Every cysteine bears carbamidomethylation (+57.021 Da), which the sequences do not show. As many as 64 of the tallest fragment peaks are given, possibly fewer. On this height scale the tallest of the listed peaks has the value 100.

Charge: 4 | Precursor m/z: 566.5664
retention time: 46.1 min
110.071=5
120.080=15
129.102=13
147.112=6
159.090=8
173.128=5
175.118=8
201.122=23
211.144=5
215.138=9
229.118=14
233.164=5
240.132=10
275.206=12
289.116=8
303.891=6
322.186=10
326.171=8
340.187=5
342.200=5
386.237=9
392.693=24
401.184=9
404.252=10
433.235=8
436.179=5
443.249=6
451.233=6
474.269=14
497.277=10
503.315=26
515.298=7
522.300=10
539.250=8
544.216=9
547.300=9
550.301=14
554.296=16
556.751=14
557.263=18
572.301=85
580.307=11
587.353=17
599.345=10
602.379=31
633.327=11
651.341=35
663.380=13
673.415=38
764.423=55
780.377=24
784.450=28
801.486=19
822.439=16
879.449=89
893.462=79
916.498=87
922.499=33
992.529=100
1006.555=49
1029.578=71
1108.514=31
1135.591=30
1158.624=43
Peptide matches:
1. VEIAHLSELIELDQAVVEKK	99%
Theoretical neutral mass: 2262.2471 Da
Mass error: -4.7 ppm
Intensity explained: 50%
Bond coverage: 16 of 19
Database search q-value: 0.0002
Source protein: PCI domain-containing protein (PPAR00522_LOCUS14020, A0A7S0V359)
Measured neutral mass: 2262.236 Da
Ions assigned: 110.071 is immonium H, 129.102 is y1-H2O, 147.112 is y1, 201.122 is a2, 229.118 is b2, 275.206 is y2, 322.186 is IAH internal, 342.200 is b3, 386.237 is y3-H2O, 404.252 is y3, 443.249 is LSEL internal, 503.315 is y4, 515.298 is y9²⁺, 522.300 is a5, 550.301 is b5, 602.379 is y5, 663.380 is b6, 673.415 is y6, 784.450 is y7-NH3, 801.486 is y7, 822.439 is b15-H2O²⁺, 879.449 is b8, 916.498 is y8, 992.529 is b9, 1029.578 is y9, 1158.624 is y10

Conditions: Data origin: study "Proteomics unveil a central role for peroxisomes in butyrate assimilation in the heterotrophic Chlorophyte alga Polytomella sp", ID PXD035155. The sample material stems from Polytomella sp. SAG 198.80. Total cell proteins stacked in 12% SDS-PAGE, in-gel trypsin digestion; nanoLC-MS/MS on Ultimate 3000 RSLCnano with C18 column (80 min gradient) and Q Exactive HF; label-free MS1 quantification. Sample details: strain: SAG 198.80; material: cells; medium: HAP medium with acetate (1 gC/L); time: exponential growth phase. enzyme=trypsin. Instrument: Q Exactive HF.